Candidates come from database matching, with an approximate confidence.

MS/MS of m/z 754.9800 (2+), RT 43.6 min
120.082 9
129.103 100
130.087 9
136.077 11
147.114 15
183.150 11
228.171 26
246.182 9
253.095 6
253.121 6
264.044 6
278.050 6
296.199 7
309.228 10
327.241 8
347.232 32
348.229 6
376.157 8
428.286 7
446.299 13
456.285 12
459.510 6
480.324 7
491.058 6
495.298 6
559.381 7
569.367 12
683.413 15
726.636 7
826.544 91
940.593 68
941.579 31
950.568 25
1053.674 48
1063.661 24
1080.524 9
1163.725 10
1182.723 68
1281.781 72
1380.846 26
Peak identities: {"129.103": "y1-H2O", "130.087": "y1-NH3", "147.114": "y1", "228.171": "b2", "246.182": "y2", "309.228": "b3-H2O", "327.241": "b3", "347.232": "y3", "428.286": "y4-H2O", "446.299": "y4", "456.285": "b4", "480.324": "int(PGLLV)", "559.381": "y5", "569.367": "b5", "683.413": "b6", "826.544": "y8", "940.593": "y9", "950.568": "b9", "1053.674": "y10", "1063.661": "b10", "1182.723": "y11", "1281.781": "y12", "1380.846": "y13"}
Best match: KVVEINPGLLVTVK
Confidence in the match: 0.99
Modifications: none; Elemental formula: C70H125N17O19; Bonds covered: 11 of 13; Protein's organism: Homo sapiens; Stretches of unproven order: P7-L9

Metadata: Source organism: Homo sapiens. Fragmentation used: HCD.